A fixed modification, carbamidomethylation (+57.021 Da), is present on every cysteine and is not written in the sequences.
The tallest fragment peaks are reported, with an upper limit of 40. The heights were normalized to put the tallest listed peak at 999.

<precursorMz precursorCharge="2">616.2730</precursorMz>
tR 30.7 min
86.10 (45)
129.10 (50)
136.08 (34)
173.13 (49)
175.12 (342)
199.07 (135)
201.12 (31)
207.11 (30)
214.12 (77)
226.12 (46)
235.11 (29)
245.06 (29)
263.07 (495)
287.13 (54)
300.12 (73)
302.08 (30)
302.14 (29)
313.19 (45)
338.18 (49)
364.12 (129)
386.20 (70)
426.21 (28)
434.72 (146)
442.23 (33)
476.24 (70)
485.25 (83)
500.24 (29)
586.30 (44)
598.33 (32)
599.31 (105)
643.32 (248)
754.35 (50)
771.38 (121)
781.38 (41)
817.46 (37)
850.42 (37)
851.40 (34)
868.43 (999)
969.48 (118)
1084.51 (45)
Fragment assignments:
| m/z | ion |
|---|---|
| 175.12 | y1 +R |
| 338.18 | y2 +Y |
| 485.25 | y3 +F |
| 586.30 | y4 +T |
| 643.32 | y5 +G |
| 771.38 | y6 +Q |
| 868.43 | y7 +P |
| 434.72 | y7++ |
| 969.48 | y8 +T |
| 1084.51 | y9 +D |
| 263.07 | b2 +M(ox)D |
| 364.12 | b3 +T |
| 754.35 | y6-NH3 |
| 850.42 | y7-H2O |
| 851.40 | y7-NH3 |
| 426.21 | y7-NH3++ |
| 476.24 | y8-H2O++ |
| 199.07 | b2-CH4SO |
| 245.06 | b2-H2O |
| 300.12 | b3-CH4SO |
| 226.12 | internal PQ |
| 287.13 | internal QGT |
| 136.08 | immonium Y |
Best candidate: M(ox)DTPQGTFYR (prob. 99%)
Modified residues: oxidation on M1; Monoisotopic mass: 1230.5339 Da; Matched intensity: 82%; Bonds covered: 9 of 9; Protein match: Uncharacterized protein (SMACR_01267, A0A8S9A063); Neutral mass: 1230.531 Da; Stretches of unproven order: none

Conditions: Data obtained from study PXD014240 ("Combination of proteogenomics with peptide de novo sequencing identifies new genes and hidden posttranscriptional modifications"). Organism of origin: Sordaria macrospora. Proteogenomics study refining the genome annotation of the model fungus Sordaria macrospora by combining database searches, six-frame translation and de novo peptide sequencing. Wild-type mycelium was grown in different media (BMM, CM, SWG) and for different times (2 to 7 days) to cover developmental and physiological states, including detection of A-to-I RNA editing events. Sample conditions: strain: R19027 (wild type); genotype: wild type; genome: PRJNA391581; material: mycelium; time: 7 days; medium: BMM liquid medium; method: trypsin digestion, pH 8. Proteolytic enzyme: trypsin.